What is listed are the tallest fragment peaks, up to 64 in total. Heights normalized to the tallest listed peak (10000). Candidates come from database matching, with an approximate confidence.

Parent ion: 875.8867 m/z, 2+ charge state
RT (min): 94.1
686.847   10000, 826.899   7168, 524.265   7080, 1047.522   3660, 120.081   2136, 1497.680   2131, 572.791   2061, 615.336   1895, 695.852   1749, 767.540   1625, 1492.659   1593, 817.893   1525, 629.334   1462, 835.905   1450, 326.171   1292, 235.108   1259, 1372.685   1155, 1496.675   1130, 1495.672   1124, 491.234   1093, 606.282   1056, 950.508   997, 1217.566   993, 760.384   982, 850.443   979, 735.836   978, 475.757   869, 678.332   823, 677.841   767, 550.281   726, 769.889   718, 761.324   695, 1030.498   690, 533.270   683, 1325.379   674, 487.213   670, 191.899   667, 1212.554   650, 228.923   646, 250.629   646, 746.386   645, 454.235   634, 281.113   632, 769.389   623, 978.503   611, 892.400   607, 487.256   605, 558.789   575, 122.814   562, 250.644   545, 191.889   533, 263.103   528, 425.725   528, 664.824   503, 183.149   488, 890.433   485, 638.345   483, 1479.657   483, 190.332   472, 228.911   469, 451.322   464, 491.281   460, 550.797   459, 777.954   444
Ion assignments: 686.847: b10-H3PO4 2+; 826.899: p-H3PO4 2+; 524.265: b7-H3PO4 2+; 1047.522: b7-H3PO4; 120.081: imm. F; 572.791: b8-H3PO4 2+; 629.334: b9-H3PO4 2+; 326.171: internal PLD; 1372.685: b10-H3PO4; 606.282: y5; 950.508: a6; 1217.566: y11-H3PO4; 760.384: b11-H3PO4 2+; 850.443: b4; 735.836: b10 2+; 678.332: b9 2+; 281.113: y2; 978.503: b6; 263.103: y2-H2O; 890.433: b5-NH3
Potential peptides:
#1 [+304.2071]-MREEGAS[+79.9663]PLDFD [99%]
Chemical formula: C65[13C]7H113N16[15N]2O28PS
Monoisotopic mass: 1749.7606 Da
Error: -1.0 ppm
Bonds covered: 5 of 11
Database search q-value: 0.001
Protein: Vesicle-fusing ATPase (Nsf, P46460)
Protein's organism: Mus musculus
Precursor neutral mass: 1749.759 Da

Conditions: Organism(s): Mus musculus. Digestion: trypsin. Fragment spectra were generated by HCD and measured on Orbitrap Fusion.